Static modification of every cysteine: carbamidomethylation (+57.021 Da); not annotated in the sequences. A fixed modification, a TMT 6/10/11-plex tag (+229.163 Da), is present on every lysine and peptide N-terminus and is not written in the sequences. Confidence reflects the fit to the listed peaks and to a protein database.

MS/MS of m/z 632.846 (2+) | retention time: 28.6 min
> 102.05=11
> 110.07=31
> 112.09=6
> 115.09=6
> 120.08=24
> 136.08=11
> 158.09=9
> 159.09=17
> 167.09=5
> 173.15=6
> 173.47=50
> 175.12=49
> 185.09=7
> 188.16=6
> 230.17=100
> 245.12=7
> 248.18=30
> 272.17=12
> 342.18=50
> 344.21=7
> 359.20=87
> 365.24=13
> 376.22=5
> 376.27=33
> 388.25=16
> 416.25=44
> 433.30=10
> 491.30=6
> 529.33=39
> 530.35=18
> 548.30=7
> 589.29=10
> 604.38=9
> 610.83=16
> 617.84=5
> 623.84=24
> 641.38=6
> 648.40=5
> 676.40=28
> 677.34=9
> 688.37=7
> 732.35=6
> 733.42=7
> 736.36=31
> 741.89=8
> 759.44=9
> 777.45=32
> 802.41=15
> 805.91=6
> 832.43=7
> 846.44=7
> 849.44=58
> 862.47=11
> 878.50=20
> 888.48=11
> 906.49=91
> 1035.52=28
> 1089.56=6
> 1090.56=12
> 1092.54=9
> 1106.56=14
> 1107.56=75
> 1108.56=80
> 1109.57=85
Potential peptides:
1. WLFTEPSR (99%)
PTMs: only the fixed ones
Molecular formula: C57[13C]4H90N13[15N]O15
Calculated mass: 1263.6815 Da
Matched intensity: 54%
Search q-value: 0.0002
Source protein: Beta-xylanase (CTHT_0039870, G0S8P5)
Organism: Chaetomium thermophilum
Precursor neutral mass: 1263.677 Da
Stretches of unproven order: P6-S7
Assigned peaks: y1 (175.12); y3 (359.20); y5 (589.29); y6 (736.36); y7 (849.44); b1 (416.25); b2 (529.33); b3 (676.40); b4 (777.45); b5 (906.49); y1-NH3 (158.09); y2-NH3 (245.12); y3-NH3 (342.18); y7-NH3 (832.43); b4-H2O (759.44); b5-H2O (888.48); a1 (388.25); a3 (648.40); a5 (878.50); parent-H2O++ (623.84); internal PS (185.09); immonium E (102.05); immonium R-NH3 (112.09); immonium F (120.08); immonium W (159.09); intact tag (230.17)

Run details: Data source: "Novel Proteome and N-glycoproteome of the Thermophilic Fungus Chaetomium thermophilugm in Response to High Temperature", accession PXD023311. The sample comes from Thermochaetoides thermophila. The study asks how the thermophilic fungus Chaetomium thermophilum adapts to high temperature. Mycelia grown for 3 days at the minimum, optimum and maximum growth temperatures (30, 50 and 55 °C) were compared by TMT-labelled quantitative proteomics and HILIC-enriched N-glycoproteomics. Conditions of this sample: strain: CGMCC 3.17990; material: mycelium; medium: CCM medium; time: 3 days growth; temperature: 30, 50 and 55 °C mixed in one TMT set; fraction: 3. The peptides come from proteins digested with trypsin. Spectra were acquired by HCD fragmentation; the instrument was Q Exactive Plus.